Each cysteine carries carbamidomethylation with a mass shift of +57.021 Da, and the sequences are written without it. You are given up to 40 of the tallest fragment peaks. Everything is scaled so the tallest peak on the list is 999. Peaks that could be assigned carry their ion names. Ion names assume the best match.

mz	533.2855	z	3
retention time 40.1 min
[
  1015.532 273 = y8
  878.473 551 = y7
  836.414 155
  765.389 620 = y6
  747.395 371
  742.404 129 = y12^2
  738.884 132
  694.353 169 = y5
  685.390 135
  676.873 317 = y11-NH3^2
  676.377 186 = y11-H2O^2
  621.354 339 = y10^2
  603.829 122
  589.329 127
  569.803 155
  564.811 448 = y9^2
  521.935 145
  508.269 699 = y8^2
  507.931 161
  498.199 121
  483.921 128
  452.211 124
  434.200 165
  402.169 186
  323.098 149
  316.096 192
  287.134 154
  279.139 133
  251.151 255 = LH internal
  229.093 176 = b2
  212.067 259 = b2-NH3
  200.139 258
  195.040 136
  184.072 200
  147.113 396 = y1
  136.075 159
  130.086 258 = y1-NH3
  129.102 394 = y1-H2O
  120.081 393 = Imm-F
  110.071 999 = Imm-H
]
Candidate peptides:
* NNQLLHLAFREDK, very strong, 99%
Modified residues: none
Mass error: -1.6 ppm
Share of listed intensity explained: 66%
Backbone bonds with an ion: 9 of 12
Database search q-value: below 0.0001
Protein's organism: Mus musculus

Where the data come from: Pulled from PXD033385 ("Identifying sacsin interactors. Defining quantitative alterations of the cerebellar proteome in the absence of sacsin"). Species listed for the study: Homo sapiens and Mus musculus. Experimental condition: strain: C57BL/6; material: cerebellum; genotype: Sacs knockout; extract: whole tissue lysate (8 M urea); method: Orbitrap Exploris 480. Digestion: trypsin. The method of fragmentation was HCD.